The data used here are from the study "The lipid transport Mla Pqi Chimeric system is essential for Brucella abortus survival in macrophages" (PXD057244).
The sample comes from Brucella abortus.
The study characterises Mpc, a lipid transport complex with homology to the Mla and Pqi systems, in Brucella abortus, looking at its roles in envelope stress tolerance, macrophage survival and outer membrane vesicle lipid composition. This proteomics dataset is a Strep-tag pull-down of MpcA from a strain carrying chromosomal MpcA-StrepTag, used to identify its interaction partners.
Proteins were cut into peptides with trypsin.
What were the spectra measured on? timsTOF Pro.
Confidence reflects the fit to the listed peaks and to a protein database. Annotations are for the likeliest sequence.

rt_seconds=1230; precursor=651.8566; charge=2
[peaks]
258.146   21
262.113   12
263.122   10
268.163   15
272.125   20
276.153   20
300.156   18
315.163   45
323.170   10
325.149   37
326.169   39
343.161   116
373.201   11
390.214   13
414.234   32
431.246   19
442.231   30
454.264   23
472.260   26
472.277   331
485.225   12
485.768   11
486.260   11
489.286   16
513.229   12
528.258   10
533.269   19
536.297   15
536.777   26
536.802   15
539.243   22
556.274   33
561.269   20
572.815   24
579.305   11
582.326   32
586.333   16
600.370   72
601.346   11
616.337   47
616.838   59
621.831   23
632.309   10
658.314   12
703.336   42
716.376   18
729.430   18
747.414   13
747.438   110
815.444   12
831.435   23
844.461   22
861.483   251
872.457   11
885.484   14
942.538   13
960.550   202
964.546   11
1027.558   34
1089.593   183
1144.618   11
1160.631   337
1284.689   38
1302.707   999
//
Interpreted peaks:
* 276.153 = y2 +EK
* 472.277 = y4 +PV
* 600.370 = y5 +K
* 747.438 = y6 +F
* 861.483 = y7 +N
* 431.246 = y7++
* 960.550 = y8 +V
* 1089.593 = y9 +E
* 1160.631 = y10 +A
* 616.337 = y11++ +A
* 343.161 = b4
* 442.231 = b5 +V
* 556.274 = b6 +N
* 703.336 = b7 +F
* 831.435 = b8 +K
* 1027.558 = b10 +PV
* 258.146 = y2-H2O
* 454.264 = y4-H2O
* 729.430 = y6-H2O
* 844.461 = y7-NH3
* 942.538 = y8-H2O
* 536.297 = y9-H2O++
* 325.149 = b4-H2O
* 539.243 = b6-NH3
* 414.234 = a5
* 1302.707 = parent
* 272.125 = int AAE
* 300.156 = int AEV
* 326.169 = int PVE
* 390.214 = int NFK
* 489.286 = int VNFK
* 536.802 = y9-H2O++ isotope
* 616.838 = y11++ isotope
Peptide matches:
  AAAEVNFKPVEK | 0.99
Elemental formula: C59H95N15O18
Calculated mass: 1301.6980 Da
Precursor error: +0.5 ppm
Share of listed intensity explained: 86%
Organism: Brucella abortus
Order not shown by the fragments: P9-V10, E11-K12